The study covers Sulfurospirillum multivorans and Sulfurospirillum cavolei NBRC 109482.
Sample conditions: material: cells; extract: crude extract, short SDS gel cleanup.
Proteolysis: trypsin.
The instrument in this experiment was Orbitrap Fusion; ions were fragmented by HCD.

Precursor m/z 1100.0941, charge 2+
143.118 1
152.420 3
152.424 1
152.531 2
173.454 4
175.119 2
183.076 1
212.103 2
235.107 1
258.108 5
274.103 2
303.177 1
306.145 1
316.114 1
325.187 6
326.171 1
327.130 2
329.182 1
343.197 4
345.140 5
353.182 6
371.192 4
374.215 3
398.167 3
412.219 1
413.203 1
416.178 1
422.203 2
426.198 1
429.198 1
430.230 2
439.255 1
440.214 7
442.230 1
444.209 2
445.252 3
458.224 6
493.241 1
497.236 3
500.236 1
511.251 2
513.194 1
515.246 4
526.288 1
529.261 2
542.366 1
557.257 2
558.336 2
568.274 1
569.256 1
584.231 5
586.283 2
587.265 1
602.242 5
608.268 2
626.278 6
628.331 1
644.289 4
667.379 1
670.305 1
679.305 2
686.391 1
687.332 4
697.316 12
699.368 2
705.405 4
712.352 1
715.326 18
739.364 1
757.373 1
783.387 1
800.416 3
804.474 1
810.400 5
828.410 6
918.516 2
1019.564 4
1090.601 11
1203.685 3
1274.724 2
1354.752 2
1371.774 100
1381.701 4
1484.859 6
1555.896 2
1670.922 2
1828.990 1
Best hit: EAGISADAIPAIATNVFLAAQR
Match confidence: firm
PTMs: none; Mass error: +1.9 ppm; Share of listed intensity explained: 75%; Bond coverage: 19 of 21; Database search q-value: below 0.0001; From protein: NADH-dependent butanol dehydrogenase A (SMUL_2638, A0AA86AP85); Residues: 341-362; Species: Sulfurospirillum multivorans; Neutral mass: 2198.174 Da; Order taken from the database: E1-G3
Annotated peaks: y1 175.119, b2-H2O 183.076, b3 258.108, internal SAD 274.103, y2 303.177, internal AGIS 329.182, a4 343.197, internal SADA 345.140, b4-H2O 353.182, b4 371.192, y3 374.215, a5 430.230, b5-H2O 440.214, y4 445.252, b5 458.224, b6-H2O 511.251, b6 529.261, y5 558.336, b7-H2O 626.278, b7 644.289, y13 2+ 686.391, a8 687.332, b8-H2O 697.316, y6 705.405, b8 715.326, a9 800.416, y7 804.474, b9-H2O 810.400, b9 828.410, y8 918.516, y9 1019.564, y10 1090.601, y11 1203.685, y12 1274.724, y13-NH3 1354.752, y13 1371.774, y14 1484.859, y15 1555.896, y16 1670.922, y18 1828.990